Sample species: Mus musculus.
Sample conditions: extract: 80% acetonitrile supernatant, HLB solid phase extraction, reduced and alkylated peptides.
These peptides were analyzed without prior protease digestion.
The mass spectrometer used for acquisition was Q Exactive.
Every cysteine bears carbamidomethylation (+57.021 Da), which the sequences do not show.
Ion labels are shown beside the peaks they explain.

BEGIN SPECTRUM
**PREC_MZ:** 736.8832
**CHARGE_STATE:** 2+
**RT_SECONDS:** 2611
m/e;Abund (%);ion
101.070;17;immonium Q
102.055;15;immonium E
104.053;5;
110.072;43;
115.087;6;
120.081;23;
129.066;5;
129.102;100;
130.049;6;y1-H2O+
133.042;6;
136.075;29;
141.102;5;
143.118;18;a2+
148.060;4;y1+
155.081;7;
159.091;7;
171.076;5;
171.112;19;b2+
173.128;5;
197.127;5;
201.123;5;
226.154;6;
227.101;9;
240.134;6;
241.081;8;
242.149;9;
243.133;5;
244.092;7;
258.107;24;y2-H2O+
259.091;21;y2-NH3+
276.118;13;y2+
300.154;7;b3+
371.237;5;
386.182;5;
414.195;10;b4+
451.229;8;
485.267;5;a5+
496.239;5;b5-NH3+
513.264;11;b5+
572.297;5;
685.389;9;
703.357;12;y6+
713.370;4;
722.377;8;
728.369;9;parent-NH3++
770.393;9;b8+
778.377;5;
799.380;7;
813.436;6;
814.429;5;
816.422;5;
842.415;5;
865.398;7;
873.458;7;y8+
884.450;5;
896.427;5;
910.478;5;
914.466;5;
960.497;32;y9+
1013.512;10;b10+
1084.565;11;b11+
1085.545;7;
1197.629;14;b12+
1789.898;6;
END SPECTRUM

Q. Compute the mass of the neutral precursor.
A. It comes to 1471.752 Da, via (m/z − 1.00728) × 2.

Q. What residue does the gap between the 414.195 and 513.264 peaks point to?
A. Difference 99.069, in line with valine (V) (residue mass 99.068).

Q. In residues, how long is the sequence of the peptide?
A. The peptide is 14 residues long.

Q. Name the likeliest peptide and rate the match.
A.
1) AVENVSGIKDAIQE - 0.99

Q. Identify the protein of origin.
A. Vomeromodulin (Bpifb9a, Q80XI7), residues 216 to 229 (other genes whose proteins hold it: 1).

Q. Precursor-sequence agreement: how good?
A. We calculate m/z 736.8832, so the error is 0.0 ppm.

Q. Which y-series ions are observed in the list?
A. y1, y2, y6, y8 and y9.

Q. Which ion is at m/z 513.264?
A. At m/z 513.264 the ion is b5+, which denotes the first 5 residues (AVENV), charge 1+.